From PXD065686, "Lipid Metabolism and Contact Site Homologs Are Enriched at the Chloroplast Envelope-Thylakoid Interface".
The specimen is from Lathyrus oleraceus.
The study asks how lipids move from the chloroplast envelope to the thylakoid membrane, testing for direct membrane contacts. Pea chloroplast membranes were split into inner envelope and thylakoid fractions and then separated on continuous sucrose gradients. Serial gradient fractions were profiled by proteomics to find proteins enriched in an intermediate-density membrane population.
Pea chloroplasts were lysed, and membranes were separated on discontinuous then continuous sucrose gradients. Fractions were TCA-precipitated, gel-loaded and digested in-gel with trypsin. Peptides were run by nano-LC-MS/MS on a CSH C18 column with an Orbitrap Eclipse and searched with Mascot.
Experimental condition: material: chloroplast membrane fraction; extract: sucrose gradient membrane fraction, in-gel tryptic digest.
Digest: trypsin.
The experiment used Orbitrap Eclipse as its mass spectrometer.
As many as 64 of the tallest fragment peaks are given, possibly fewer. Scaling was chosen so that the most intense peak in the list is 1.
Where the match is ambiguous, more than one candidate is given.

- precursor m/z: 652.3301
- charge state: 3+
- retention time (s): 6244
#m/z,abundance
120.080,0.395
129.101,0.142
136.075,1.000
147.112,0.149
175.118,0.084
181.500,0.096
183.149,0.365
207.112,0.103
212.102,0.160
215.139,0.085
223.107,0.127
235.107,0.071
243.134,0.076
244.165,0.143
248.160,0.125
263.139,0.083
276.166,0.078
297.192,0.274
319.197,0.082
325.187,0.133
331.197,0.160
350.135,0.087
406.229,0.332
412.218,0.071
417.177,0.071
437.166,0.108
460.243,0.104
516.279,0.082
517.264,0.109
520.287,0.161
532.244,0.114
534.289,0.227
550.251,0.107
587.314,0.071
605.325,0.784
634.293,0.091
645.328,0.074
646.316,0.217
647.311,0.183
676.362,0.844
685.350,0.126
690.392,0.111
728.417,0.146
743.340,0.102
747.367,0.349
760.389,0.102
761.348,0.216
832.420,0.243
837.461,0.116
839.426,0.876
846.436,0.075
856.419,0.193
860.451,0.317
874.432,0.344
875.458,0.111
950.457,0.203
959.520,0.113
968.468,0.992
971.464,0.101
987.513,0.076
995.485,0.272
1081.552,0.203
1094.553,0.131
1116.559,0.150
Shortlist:
1. GGPISYADLIQ[+0.9840]YAAQSATK	0.99
Modifications: deamidation on Q11
Bond coverage: 15 of 18
Protein: Thylakoid lumenal 29 kDa protein (KIW84_022219, A0A9D4YA34)
Position in protein: 178-196
Organism: Pisum sativum
Precursor neutral mass: 1953.968 Da
Peaks accounted for:
y1	147.112
y2	248.160
y3	319.197
y4	406.229
y5	534.289
y6	605.325
y7	676.362
y8	839.426
y9	968.468
y10	1081.552
b3	212.102
b4	325.187
b5	412.218
b7	646.316
b8	761.348
b9	874.432
b10	987.513
b11	1116.559
y1-H2O	129.101
y5-H2O	516.279
y5-NH3	517.264
y6-H2O	587.314
y9-H2O	950.457
b8-H2O	743.340
b9-H2O	856.419
a4	297.192
a9	846.436
a10	959.520
int YA-CO	207.112
int IQ[+0.9840]-CO	215.139
int YA	235.107
int IQ[+0.9840]	243.134
int YAD	350.135
int SYAD	437.166
immonium Y	136.075